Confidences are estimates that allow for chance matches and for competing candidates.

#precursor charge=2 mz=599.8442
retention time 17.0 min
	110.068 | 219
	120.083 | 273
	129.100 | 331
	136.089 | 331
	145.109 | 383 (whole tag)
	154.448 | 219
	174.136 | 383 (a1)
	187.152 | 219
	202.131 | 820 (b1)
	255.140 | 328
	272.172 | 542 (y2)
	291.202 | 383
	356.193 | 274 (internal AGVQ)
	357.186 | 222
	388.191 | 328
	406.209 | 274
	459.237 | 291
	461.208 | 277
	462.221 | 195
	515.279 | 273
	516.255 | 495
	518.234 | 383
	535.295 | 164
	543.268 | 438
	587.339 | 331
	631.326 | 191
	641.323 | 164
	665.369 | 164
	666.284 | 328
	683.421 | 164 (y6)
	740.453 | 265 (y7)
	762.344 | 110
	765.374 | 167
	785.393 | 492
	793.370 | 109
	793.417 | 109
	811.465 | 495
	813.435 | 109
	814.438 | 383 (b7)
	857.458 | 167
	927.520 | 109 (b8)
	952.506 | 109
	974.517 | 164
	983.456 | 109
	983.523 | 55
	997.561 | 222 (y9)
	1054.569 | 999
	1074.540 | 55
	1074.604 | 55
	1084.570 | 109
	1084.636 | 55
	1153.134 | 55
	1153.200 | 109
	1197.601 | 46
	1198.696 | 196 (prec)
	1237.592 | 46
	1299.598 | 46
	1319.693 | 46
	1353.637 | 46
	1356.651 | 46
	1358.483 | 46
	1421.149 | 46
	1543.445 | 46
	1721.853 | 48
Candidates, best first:
1) [iTRAQ4plex]-GWAGVQAIPR - confident
Monoisotopic mass: 1197.6740 Da
Precursor error: -0.1 ppm
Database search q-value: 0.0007
Order not shown by the fragments: W2-A3, V5-A7, P9-R10

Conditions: The specimen is from Corchorus olitorius. Sample details: run type: fraction series; material: seedling extracellular matrix; extract: CaCl2-extracted cell wall proteins; itraq mix: uninfected control (114), Macrophomina phaseolina infected 24 h (115), 48 h (116), 96 h (117); fraction: SCX fraction 7. Cleavage enzyme: trypsin. Mass spectrometer: TripleTOF 6600.